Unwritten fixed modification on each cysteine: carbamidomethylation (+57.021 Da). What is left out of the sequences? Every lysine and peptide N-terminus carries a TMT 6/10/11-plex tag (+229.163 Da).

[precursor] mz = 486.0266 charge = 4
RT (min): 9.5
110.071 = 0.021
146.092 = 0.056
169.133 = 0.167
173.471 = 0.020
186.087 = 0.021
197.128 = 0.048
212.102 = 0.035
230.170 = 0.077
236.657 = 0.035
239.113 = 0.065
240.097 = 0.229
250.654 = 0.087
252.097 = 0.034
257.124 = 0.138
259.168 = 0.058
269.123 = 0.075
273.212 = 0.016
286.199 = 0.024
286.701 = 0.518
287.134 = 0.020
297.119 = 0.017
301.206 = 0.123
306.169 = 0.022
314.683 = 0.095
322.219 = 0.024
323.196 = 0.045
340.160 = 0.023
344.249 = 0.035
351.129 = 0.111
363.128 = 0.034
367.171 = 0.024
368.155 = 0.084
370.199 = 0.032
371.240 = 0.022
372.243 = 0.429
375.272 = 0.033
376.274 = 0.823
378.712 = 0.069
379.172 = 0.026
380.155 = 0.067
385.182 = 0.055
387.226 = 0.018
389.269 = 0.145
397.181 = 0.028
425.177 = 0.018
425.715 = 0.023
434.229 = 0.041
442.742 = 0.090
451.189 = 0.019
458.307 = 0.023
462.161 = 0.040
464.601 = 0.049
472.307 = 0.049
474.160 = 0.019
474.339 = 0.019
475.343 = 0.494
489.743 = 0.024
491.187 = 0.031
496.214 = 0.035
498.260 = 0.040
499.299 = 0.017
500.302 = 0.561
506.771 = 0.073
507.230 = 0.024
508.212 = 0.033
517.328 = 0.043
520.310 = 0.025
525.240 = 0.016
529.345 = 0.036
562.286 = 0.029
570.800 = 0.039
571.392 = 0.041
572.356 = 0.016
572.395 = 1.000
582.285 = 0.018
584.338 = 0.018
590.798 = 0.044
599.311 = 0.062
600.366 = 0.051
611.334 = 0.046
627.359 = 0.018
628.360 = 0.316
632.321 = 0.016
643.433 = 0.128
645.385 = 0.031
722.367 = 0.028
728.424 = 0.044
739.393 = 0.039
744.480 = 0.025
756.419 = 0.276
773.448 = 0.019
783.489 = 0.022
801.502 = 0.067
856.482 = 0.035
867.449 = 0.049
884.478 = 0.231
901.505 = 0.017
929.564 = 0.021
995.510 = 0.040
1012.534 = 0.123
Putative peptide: AAQQQQQQGTAPVK
Estimated probability: 99%
Calculated monoisotopic mass: 1940.0845 Da | Error: -3.7 ppm | Intensity explained: 70% | Cleavages seen: 13 of 13 | Species: Chaetomium thermophilum | Measured neutral mass: 1940.077 Da | Stretches of unproven order: none
Matched peaks: 169.133 (PV-28 internal) | 186.087 (QG internal) | 197.128 (PV internal) | 230.170 (cleaved tag) | 257.124 (QQ internal) | 269.123 (QGT-18 internal) | 273.212 (a1) | 286.701 (y3^2) | 287.134 (QGT internal) | 301.206 (b1) | 322.219 (y4^2) | 344.249 (a2) | 372.243 (b2) | 376.274 (y1) | 385.182 (QQQ internal) | 472.307 (a3) | 475.343 (y2) | 500.302 (b3) | 520.310 (y8-18^2) | 572.395 (y3) | 584.338 (y9-18^2) | 600.366 (a4) | 611.334 (b4-17) | 628.360 (b4) | 643.433 (y4) | 728.424 (a5) | 739.393 (b5-17) | 744.480 (y5) | 756.419 (b5) | 783.489 (y6-18) | 801.502 (y6) | 856.482 (a6) | 867.449 (b6-17) | 884.478 (b6) | 929.564 (y7) | 995.510 (b7-17) | 1012.534 (b7)

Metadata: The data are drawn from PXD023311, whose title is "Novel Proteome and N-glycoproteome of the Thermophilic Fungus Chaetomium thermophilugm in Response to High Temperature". Organism: Thermochaetoides thermophila. Sample conditions: strain: CGMCC 3.17990; material: mycelium; medium: CCM medium; time: 3 days growth; temperature: 30, 50 and 55 °C mixed in one TMT set; fraction: 6. Proteolysis was carried out with trypsin. The fragmentation method was HCD, and the measurements were made on Q Exactive Plus.